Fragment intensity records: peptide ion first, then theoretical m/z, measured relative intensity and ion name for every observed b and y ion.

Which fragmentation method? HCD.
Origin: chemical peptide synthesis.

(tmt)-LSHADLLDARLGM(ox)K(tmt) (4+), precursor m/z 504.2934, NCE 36
<pre>
284.176	519 b3^2+
319.695	100 b4^2+
343.254	90 b1
376.276	50 y1
377.208	999 b5^2+
430.286	350 b2
433.750	120 b6^2+
460.781	240 y6^2+
490.292	20 b7^2+
518.295	130 y7^2+
547.806	90 b8^2+
567.345	140 b3
574.837	130 y8^2+
580.333	30 y3
631.379	100 y9^2+
638.382	20 b4
688.892	130 y10^2+
693.417	60 y4
724.411	60 y11^2+
753.409	60 b5
866.493	10 b6
</pre>

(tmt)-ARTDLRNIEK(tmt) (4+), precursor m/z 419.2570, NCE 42
<pre>
229.158	80 b2^2+
253.163	100 y2^2+
301.207	330 b1
314.861	100 b6^3+
337.195	999 b4^2+
352.875	80 b7^3+
376.276	899 y1
393.737	70 b5^2+
433.584	30 b9^3+
444.777	20 y5^2+
471.788	30 b6^2+
501.319	380 y6^2+
505.318	639 y2
528.809	30 b7^2+
558.832	60 y7^2+
609.356	70 y8^2+
618.402	100 y3
649.873	40 b9^2+
673.383	110 b4
732.445	70 y4
786.467	40 b5
</pre>

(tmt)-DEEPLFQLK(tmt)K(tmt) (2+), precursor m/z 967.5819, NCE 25
<pre>
345.197	270 b1
376.276	370 y1
474.240	320 b2
603.282	999 b3
666.444	759 y7^2+
730.966	250 y8^2+
733.534	190 y2
779.948	330 b9^2+
795.487	909 y9^2+
846.618	200 y3
960.488	240 b6
1088.546	260 b7
1121.745	240 y5
1201.630	220 b8
1331.881	769 y7
1460.924	240 y8
1589.967	130 y9
</pre>

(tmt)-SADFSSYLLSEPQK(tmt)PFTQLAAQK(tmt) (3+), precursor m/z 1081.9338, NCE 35
<pre>
317.202	110 b1
376.276	260 y1
388.239	80 b2
503.266	579 b3
504.334	180 y2
575.371	270 y3
616.864	20 y9^2+
646.409	240 y4
650.335	130 b4
737.367	140 b5
759.493	150 y5
795.493	180 y10^2+
824.399	190 b6
859.522	10 y11^2+
887.551	110 y6
908.048	999 y12^2+
972.570	100 y13^2+
987.462	330 b7
988.599	100 y7
1006.541	529 b14^2+
1016.086	170 y14^2+
1055.067	10 b15^2+
1100.546	460 b8
1128.601	60 b16^2+
1129.170	100 y16^2+
1135.667	50 y8
1179.125	40 b17^2+
1210.701	30 y17^2+
1213.630	320 b9
1232.720	859 y9
1243.154	80 b18^2+
1254.217	40 y18^2+
1297.733	50 y19^2+
1299.696	80 b19^2+
1300.662	160 b10
1335.215	70 b20^2+
1370.734	40 b21^2+
1371.268	130 y20^2+
1428.781	30 y21^2+
1429.705	270 b11
1589.978	30 y10
1654.816	40 b13
1815.089	70 y12
</pre>

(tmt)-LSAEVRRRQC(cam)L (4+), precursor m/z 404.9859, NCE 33
<pre>
132.102	20 y1
292.133	40 y2
329.859	999 y7^3+
343.254	320 b1
366.700	20 y5^2+
399.917	90 b8^3+
425.563	70 y10^3+
430.286	340 b2
442.604	50 b9^3+
443.271	40 b6^2+
495.947	40 b10^3+
501.323	200 b3
521.322	10 b7^2+
558.806	20 y8^2+
576.292	10 y4
594.325	20 y9^2+
630.366	400 b4
637.841	130 y10^2+
</pre>

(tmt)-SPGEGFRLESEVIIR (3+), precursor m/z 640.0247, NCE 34
<pre>
175.119	999 y1
288.203	100 y2
317.202	480 b1
401.287	70 y3
471.276	90 b3
480.759	290 b7^2+
500.355	260 y4
537.301	30 b8^2+
557.833	30 y9^2+
600.319	460 b4
601.822	230 b9^2+
629.398	50 y5
631.367	60 y10^2+
645.338	40 b10^2+
657.341	230 b5
659.878	829 y11^2+
709.859	549 b11^2+
716.430	260 y6
759.393	569 b12^2+
801.436	360 y14^2+
804.409	60 b6
815.936	460 b13^2+
845.473	230 y7
872.478	210 b14^2+
958.557	140 y8
</pre>

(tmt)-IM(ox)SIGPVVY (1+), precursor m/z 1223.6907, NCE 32
<pre>
281.150	77 y2
343.254	768 b1
477.271	138 y4
490.290	446 b2
534.292	77 y5
577.322	999 b3
647.376	46 y6
690.406	983 b4
734.408	15 y7
747.427	799 b5
844.480	61 b6
943.548	522 b7
1042.617	400 b8
</pre>

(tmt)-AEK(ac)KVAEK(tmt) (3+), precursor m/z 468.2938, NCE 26
<pre>
338.216	10 y4^2+
364.729	999 b4^2+
376.276	300 y1
402.263	10 y5^2+
414.263	440 b5^2+
449.782	220 b6^2+
505.318	669 y2
514.303	50 b7^2+
576.355	849 y3
675.424	270 y4
728.450	40 b4
</pre>